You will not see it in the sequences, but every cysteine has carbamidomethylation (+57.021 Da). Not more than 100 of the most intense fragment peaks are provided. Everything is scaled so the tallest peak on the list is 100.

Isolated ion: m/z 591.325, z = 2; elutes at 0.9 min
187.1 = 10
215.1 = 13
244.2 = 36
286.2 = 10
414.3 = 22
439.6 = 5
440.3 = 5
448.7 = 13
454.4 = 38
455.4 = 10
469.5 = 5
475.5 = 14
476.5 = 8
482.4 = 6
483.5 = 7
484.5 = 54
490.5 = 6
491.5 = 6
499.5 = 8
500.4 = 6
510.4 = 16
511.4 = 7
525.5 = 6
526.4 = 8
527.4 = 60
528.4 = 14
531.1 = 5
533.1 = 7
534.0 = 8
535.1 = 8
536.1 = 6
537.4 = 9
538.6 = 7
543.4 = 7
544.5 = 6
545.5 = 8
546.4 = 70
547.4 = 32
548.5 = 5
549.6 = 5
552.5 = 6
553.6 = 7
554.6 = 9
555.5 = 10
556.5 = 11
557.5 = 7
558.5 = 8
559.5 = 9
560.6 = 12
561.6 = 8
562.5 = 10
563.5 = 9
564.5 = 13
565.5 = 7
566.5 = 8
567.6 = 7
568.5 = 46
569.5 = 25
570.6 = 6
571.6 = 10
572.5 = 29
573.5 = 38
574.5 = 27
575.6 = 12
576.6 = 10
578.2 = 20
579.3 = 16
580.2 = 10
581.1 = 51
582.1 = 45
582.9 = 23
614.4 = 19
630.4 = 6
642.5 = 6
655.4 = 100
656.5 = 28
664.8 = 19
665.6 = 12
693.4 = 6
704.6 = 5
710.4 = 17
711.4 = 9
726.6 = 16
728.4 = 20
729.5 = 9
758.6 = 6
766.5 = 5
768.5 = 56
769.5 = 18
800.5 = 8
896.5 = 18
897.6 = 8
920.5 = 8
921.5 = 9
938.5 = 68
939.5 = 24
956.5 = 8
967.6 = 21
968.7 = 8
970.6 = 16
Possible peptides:
1. DVAQLSNPLPK, probability 99%
Modified residues: none; Monoisotopic mass: 1180.6452 Da; Backbone bonds with an ion: 8 of 10
Ion assignments:
187.1,a2
215.1,b2
244.2,y2
286.2,b3
414.3,b4
454.4,y4
455.4,y4 isotope
484.5,y9²⁺
527.4,b5
528.4,b5 isotope
534.0,y10²⁺
568.5,y5
614.4,b6
655.4,y6
656.5,y6 isotope
710.4,b7-H2O
728.4,b7
729.5,b7 isotope
768.5,y7
769.5,y7 isotope
896.5,y8
897.6,y8 isotope
920.5,b9-H2O
938.5,b9
939.5,b9 isotope
967.6,y9
968.7,y9 isotope

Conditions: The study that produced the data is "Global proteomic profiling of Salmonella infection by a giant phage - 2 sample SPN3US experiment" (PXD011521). Enzyme used for proteolysis: trypsin. Mass spectrometer: LTQ Orbitrap Velos. The fragment scans are low resolution (about ±0.5 m/z).